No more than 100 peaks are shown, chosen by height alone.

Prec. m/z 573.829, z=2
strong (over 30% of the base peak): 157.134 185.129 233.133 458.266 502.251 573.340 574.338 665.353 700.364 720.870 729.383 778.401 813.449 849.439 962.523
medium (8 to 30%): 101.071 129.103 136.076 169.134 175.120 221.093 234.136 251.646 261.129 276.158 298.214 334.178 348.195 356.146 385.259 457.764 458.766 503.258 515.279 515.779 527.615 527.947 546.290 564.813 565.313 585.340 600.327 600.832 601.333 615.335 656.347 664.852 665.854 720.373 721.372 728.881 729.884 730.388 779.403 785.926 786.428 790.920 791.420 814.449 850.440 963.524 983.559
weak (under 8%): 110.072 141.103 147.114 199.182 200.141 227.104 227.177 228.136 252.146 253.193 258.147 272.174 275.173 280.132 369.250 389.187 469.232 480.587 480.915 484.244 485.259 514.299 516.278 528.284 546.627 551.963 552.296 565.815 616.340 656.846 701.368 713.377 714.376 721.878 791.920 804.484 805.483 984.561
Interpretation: AILAYLPEEK - 0.99
Mods: none
Theoretical neutral mass: 1145.6332 Da
Bond coverage: 7 of 9
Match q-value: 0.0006
Measured neutral mass: 1145.643 Da
Stretches of unproven order: A1-I2, P7-E8
Assigned peaks:
- y1-H2O, 129.103
- immonium Y, 136.076
- y1, 147.114
- a2, 157.134
- b2, 185.129
- y2-H2O, 258.147
- y2, 276.158
- b3, 298.214
- internal LAY, 348.195
- internal PEE, 356.146
- b4, 369.250
- internal LPEE, 469.232
- y4-H2O, 484.244
- y4, 502.251
- y4 13C, 503.258
- p-NH3++, 565.313
- p-NH3++ 13C, 565.815
- y5, 615.335
- y5 13C, 616.340
- y6, 778.401
- y6 13C, 779.403
- y7, 849.439
- y7 13C, 850.440
- y8, 962.523
- y8 13C, 963.524

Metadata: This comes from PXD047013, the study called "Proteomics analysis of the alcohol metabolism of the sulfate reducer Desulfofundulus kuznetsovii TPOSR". The sample material stems from Desulfofundulus sp. TPOSR. Experimental condition: strain: TPOSR (DSM 110707); genome: GCF_011393055.1; material: cells; treatment: lactate (20 mM) as electron donor; time: mid-exponential phase. Digestion: trypsin. Fragmentation by HCD; spectra measured on Orbitrap Exploris 480.